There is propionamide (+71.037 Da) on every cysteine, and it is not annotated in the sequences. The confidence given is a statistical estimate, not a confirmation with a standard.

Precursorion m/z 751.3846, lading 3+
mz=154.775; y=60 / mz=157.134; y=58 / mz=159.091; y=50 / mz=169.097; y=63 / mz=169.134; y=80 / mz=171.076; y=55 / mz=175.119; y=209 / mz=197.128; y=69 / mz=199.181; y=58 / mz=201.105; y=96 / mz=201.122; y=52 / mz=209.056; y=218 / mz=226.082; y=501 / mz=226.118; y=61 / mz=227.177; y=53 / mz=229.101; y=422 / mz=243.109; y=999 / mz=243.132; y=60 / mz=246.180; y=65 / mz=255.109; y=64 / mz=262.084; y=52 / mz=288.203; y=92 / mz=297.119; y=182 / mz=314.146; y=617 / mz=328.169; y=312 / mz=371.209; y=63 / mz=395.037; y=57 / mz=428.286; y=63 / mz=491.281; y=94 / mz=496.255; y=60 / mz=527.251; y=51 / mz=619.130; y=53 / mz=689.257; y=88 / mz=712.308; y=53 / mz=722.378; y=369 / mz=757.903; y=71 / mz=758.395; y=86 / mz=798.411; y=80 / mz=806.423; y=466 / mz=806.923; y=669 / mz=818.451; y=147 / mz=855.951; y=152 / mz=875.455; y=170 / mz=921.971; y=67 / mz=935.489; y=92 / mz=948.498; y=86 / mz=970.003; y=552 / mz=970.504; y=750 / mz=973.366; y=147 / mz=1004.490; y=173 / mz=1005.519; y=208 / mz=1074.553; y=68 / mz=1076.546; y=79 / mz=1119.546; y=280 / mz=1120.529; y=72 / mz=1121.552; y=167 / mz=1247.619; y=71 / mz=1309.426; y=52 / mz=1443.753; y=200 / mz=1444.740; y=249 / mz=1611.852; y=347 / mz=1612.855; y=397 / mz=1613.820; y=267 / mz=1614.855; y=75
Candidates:
1. NQAPMVPAPVKDEGPMVSASVK 99%
Modified residues: none
Chemical formula: C97H162N26O31S2
Calculated mass: 2251.1341 Da
Mass error: -0.9 ppm
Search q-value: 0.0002
Protein match: Microtubule-associated protein 6 (MAP6, Q96JE9)
Protein's organism: Homo sapiens
Observed mass: 2251.132 Da
Peaks accounted for:
AP internal	169.097
VP-CO internal	169.134
VP internal	197.128
PM-CO internal	201.105
b2-NH3	226.082
PM internal	229.101
b2	243.109
y2	246.180
b3-NH3	297.119
b3	314.146
PMV internal	328.169
y5	491.281
PMVPA internal	496.255
y14++	722.378
y15++	757.903
y16++	806.423
y16++ 13C	806.923
y8	818.451
y17++	855.951
y9	875.455
y19++	970.003
y19++ 13C	970.504
y10	1004.490
b10	1005.519
y11	1119.546
y12	1247.619
y14	1443.753
y16	1611.852
y16 13C	1612.855

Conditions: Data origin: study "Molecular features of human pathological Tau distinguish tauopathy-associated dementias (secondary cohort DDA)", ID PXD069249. The sample was sourced from Homo sapiens. Brain homogenised, sarkosyl-insoluble fraction isolated, FASP digestion with trypsin, C18 desalting; nanoLC (120 min gradient, C18) on Q Exactive, label-free DDA with HCD. Sample conditions: material: brain tissue, Brodmann area 39; extract: sarkosyl-insoluble fraction; clinical group: progressive supranuclear palsy. Digestion protease: trypsin. These are HCD spectra acquired on Q Exactive HF.